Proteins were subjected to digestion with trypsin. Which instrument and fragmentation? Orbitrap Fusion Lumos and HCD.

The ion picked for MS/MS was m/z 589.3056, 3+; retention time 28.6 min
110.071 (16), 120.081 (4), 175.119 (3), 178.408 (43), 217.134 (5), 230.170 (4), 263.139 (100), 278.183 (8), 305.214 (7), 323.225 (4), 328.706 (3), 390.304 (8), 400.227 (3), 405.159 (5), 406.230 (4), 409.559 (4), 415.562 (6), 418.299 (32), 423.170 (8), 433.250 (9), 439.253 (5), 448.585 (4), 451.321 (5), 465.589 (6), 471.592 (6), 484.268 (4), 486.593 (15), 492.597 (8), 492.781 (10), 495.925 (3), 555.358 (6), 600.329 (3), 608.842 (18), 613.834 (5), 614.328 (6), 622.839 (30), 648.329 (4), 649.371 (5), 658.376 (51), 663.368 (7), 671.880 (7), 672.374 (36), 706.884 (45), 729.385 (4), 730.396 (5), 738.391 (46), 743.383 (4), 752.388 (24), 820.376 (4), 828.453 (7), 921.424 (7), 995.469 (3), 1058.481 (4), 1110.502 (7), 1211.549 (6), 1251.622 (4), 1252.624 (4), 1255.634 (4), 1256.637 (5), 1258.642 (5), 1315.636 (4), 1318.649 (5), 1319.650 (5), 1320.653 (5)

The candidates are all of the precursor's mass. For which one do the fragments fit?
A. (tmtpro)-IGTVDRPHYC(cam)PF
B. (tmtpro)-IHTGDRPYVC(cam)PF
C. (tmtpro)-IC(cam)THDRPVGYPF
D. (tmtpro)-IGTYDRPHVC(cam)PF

The peptide is (tmtpro)-IHTGDRPYVC(cam)PF (B).

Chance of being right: 0.99
What each peak is: 110.071 = immonium H, 120.081 = immonium F, 263.139 = y2, 278.183 = b2++, 305.214 = cleaved tag, 328.706 = b3++, 390.304 = a1, 405.159 = y3-H2O, 418.299 = b1, 423.170 = y3, 484.268 = b6-NH3++, 492.781 = b6++, 555.358 = b2, 613.834 = b8-H2O++, 614.328 = b8-NH3++, 622.839 = b8++, 663.368 = b9-H2O++, 672.374 = b9++, 743.383 = b10-H2O++, 752.388 = b10++, 828.453 = b5, 921.424 = y7-NH3, 1110.502 = y9, 1211.549 = y10